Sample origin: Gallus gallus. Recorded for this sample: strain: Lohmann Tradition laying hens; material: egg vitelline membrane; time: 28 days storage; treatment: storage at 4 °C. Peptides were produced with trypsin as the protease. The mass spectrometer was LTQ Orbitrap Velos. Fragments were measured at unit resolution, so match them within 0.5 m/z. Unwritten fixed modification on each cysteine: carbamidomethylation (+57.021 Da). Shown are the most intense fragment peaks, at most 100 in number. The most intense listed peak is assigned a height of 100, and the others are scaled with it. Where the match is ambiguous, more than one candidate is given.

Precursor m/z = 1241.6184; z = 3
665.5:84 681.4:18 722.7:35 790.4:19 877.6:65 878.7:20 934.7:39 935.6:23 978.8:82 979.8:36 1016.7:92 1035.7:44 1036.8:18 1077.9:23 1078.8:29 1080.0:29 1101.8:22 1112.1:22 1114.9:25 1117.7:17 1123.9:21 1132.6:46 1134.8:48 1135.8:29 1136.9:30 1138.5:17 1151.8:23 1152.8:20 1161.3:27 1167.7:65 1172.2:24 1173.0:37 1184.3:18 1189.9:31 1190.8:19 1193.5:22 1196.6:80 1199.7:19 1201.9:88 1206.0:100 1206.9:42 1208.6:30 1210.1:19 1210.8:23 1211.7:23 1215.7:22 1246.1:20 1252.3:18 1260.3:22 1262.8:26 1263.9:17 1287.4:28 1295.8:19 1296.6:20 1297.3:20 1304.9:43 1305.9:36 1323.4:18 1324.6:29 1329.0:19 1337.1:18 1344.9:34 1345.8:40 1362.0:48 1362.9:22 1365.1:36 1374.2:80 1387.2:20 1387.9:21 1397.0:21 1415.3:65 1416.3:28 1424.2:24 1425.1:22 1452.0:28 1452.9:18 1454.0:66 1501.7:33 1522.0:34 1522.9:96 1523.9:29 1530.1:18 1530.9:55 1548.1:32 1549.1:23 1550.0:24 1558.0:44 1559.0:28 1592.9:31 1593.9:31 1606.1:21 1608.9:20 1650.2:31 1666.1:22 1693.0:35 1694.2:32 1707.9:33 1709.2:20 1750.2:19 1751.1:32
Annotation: no ion series assigned
Sequence: none found